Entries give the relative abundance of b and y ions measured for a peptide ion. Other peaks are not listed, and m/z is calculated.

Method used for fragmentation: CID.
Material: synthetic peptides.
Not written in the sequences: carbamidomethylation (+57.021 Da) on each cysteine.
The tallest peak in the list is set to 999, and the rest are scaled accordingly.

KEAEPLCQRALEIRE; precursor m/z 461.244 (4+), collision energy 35
(148.060,7) <y1> | (209.126,5) <y3^2+> | (229.616,5) <b4^2+> |
(258.145,22) <b2> | (273.648,2) <y4^2+> | (278.142,49) <b5^2+> |
(296.175,2) <y7^3+> | (304.162,6) <y2> | (329.182,7) <b3> |
(330.190,8) <y5^2+> | (334.684,102) <b6^2+> | (338.861,8) <y8^3+> |
(365.708,4) <y6^2+> | (371.522,22) <b9^3+> | (392.205,149) <y9^3+> |
(395.201,34) <b10^3+> | (414.700,98) <b7^2+> | (417.246,41) <y3> |
(429.899,83) <y10^3+> | (432.896,31) <b11^3+> | (443.759,32) <y7^2+> |
(462.250,1) <y11^3+> | (475.910,15) <b12^3+> | (478.729,2) <b8^2+> |
(505.265,10) <y12^3+> | (507.788,163) <y8^2+> | (513.605,4) <b13^3+> |
(528.944,5) <y13^3+> | (546.288,53) <y4> | (555.277,200) <b5> |
(565.638,13) <b14^3+> | (571.958,12) <y14^3+> | (587.803,999) <y9^2+> |
(592.298,76) <b10^2+> | (644.346,121) <y10^2+> | (648.840,20) <b11^2+> |
(659.372,14) <y5> | (668.361,49) <b6> | (692.872,23) <y11^2+> |
(713.361,9) <b12^2+> | (730.409,6) <y6> | (757.393,489) <y12^2+> |
(828.392,1) <b7> | (886.510,1) <y7>

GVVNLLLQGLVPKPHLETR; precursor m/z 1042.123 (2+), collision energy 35
(370.208,12) <b4> | (405.209,17) <y3> | (483.293,24) <b5> |
(518.293,22) <y4> | (595.356,10) <y10^2+> | (596.377,33) <b6> |
(655.352,28) <y5> | (666.424,22) <b13^2+> | (687.896,20) <y12^2+> |
(709.461,65) <b7> | (744.438,29) <y13^2+> | (752.405,308) <y6> |
(783.480,20) <b15^2+> | (800.980,32) <y14^2+> | (837.519,37) <b8> |
(857.522,58) <y15^2+> | (880.500,53) <y7> | (894.541,88) <b9> |
(904.543,14) <b17^2+> | (914.544,67) <y16^2+> | (977.553,999) <y8> |
(1007.625,142) <b10> | (1013.612,126) <y18^2+> | (1076.621,197) <y9> |
(1106.693,134) <b11> | (1189.705,78) <y10> | (1203.746,8) <b12> |
(1246.727,281) <y11> | (1374.785,178) <y12> | (1428.894,7) <b14> |
(1487.869,120) <y13> | (1565.953,3) <b15> | (1600.953,32) <y14> |
(1679.037,15) <b16> | (1714.037,7) <y15> | (1808.079,45) <b17> |
(1828.080,4) <y16> | (1909.127,35) <b18> | (1927.149,12) <y17>

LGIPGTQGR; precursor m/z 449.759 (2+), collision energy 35
(171.113,14) <b2> | (175.119,3) <y1> | (231.127,1) <y4^2+> |
(232.140,9) <y2> | (284.197,195) <b3> | (308.164,845) <y6^2+> |
(360.199,8) <y3> | (364.706,109) <y7^2+> | (381.250,14) <b4> |
(393.217,4) <y8^2+> | (438.271,7) <b5> | (461.247,13) <y4> |
(518.268,40) <y5> | (539.319,5) <b6> | (615.321,999) <y6> |
(667.377,5) <b7> | (724.399,1) <b8> | (728.405,4) <y7> |
(785.426,11) <y8>

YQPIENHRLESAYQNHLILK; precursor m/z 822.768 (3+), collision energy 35
(260.197,62) <y2> | (292.129,940) <b2> | (312.216,6) <y5^2+> |
(369.237,3) <y6^2+> | (373.281,106) <y3> | (389.182,19) <b3> |
(433.266,27) <y7^2+> | (441.709,2) <b7^2+> | (486.365,70) <y4> |
(502.266,85) <b4> | (519.759,52) <b8^2+> | (593.833,106) <y10^2+> |
(623.424,101) <y5> | (631.309,57) <b5> | (640.823,186) <b10^2+> |
(658.354,61) <y11^2+> | (684.339,94) <b11^2+> | (714.896,183) <y12^2+> |
(719.857,999) <b12^2+> | (737.467,127) <y6> | (745.352,30) <b6> |
(792.946,274) <y13^2+> | (801.389,206) <b13^2+> | (861.476,186) <y14^2+> |
(865.418,208) <b14^2+> | (865.525,208) <y7> | (918.497,615) <y15^2+> |
(990.969,95) <b16^2+> | (1028.589,169) <y8> | (1038.512,36) <b8> |
(1099.626,93) <y9> | (1104.053,865) <b18^2+> | (1151.596,20) <b9> |
(1152.116,20) <y19^2+> | (1186.658,242) <y10> | (1280.638,47) <b10> |
(1315.700,53) <y11> | (1367.670,17) <b11> | (1428.785,36) <y12> |
(1438.707,28) <b12> | (1601.771,6) <b13>

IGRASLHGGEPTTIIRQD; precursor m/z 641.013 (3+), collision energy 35
(243.145,3) <b5^2+> | (262.103,8) <y2> | (266.148,3) <y4^2+> |
(322.690,5) <y5^2+> | (327.214,12) <b3> | (368.217,278) <b7^2+> |
(373.214,4) <y6^2+> | (396.727,174) <b8^2+> | (398.251,24) <b4> |
(418.204,98) <y3> | (423.738,4) <y7^2+> | (425.238,233) <b9^2+> |
(472.264,244) <y8^2+> | (485.283,21) <b5> | (489.759,999) <b10^2+> |
(531.289,187) <y4> | (536.785,6) <y9^2+> | (538.286,75) <b11^2+> |
(565.296,14) <y10^2+> | (588.810,67) <b12^2+> | (593.807,20) <y11^2+> |
(598.367,177) <b6> | (644.373,23) <y5> | (662.336,57) <y12^2+> |
(695.875,54) <b14^2+> | (718.878,15) <y13^2+> | (735.426,187) <b7> |
(745.420,225) <y6> | (752.418,79) <b15^2+> | (762.394,7) <y14^2+> |
(792.448,25) <b8> | (797.913,32) <y15^2+> | (846.468,137) <y7> |
(849.469,34) <b9> | (875.963,3) <y16^2+> | (894.497,47) <b17^2+> |
(904.474,25) <y17^2+> | (943.521,752) <y8> | (978.512,385) <b10> |
(1072.563,32) <y9> | (1075.564,1) <b11> | (1129.585,46) <y10> |
(1176.612,1) <b12> | (1186.606,143) <y11> | (1323.665,1) <y12>

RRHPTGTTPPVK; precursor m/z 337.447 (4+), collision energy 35
(147.113,52) <y1> | (150.761,8) <b3^3+> | (157.108,3) <b2^2+> |
(172.121,2) <y3^2+> | (183.112,2) <b4^3+> | (220.647,848) <y4^2+> |
(225.638,19) <b3^2+> | (235.802,1) <b6^3+> | (246.181,34) <y2> |
(269.484,27) <b7^3+> | (271.171,35) <y5^2+> | (303.167,187) <b8^3+> |
(313.210,9) <b2> | (343.234,417) <y3> | (345.526,13) <y10^3+> |
(350.205,3) <y7^2+> | (353.199,17) <b6^2+> | (367.869,16) <b10^3+> |
(400.891,157) <b11^3+> | (403.723,261) <b7^2+> | (440.287,639) <y4> |
(449.256,16) <y9^2+> | (450.268,7) <b3> | (454.246,999) <b8^2+> |
(517.785,3) <y10^2+> | (541.334,1) <y5> | (699.404,1) <y7>